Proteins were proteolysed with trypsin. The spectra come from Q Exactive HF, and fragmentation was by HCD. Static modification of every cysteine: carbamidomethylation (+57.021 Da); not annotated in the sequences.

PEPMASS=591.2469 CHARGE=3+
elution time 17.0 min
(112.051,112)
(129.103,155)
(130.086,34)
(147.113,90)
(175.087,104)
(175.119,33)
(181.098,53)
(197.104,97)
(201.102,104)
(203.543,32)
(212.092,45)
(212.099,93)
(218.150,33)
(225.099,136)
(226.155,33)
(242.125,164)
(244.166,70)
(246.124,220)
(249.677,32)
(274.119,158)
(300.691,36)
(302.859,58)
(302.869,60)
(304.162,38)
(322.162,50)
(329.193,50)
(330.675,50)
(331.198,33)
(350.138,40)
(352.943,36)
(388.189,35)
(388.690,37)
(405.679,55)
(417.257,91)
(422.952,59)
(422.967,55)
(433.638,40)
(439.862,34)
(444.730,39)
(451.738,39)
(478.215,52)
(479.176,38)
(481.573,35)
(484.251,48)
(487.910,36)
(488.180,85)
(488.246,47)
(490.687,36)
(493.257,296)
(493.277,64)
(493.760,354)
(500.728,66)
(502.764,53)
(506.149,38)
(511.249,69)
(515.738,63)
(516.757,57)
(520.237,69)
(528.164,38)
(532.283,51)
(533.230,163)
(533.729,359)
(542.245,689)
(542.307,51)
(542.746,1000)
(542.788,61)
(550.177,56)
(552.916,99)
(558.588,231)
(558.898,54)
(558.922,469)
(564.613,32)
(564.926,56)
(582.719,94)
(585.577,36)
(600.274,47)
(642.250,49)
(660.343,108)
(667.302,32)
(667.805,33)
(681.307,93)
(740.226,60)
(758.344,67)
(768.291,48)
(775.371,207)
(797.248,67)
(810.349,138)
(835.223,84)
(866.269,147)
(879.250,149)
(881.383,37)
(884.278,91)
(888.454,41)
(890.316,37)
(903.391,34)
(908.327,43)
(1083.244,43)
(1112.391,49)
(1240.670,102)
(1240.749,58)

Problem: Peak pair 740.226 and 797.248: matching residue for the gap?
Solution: That is a gap of 57.022, so it matches glycine (G) (residue mass 57.021).

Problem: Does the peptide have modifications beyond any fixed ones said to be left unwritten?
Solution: Yes, it is modified: phosphorylation on S2.

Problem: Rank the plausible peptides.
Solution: {"RS(ph)DGEDGSLDQDNRK": "99%"}

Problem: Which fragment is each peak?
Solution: 129.10 y1-18 | 130.09 y1-17 | 147.11 y1 | 322.16 y5-17^2 | 330.68 y5^2 | 350.14 b7-98^2 | 388.19 y6^2 | 417.26 y3 | 433.64 b8-18^2 | 444.73 y7^2 | 488.25 y8^2 | 516.76 y9^2 | 532.28 y4 | 558.59 precursor-98^3 | 585.58 precursor-17^3 | 642.25 b6-98 | 660.34 y5 | 667.30 y12^2 | 667.81 y12^2 M+1 | 740.23 b6 | 758.34 y6-17 | 775.37 y6 | 797.25 b7 | 866.27 b8-18 | 884.28 b8 | 888.45 y7 | 1112.39 b10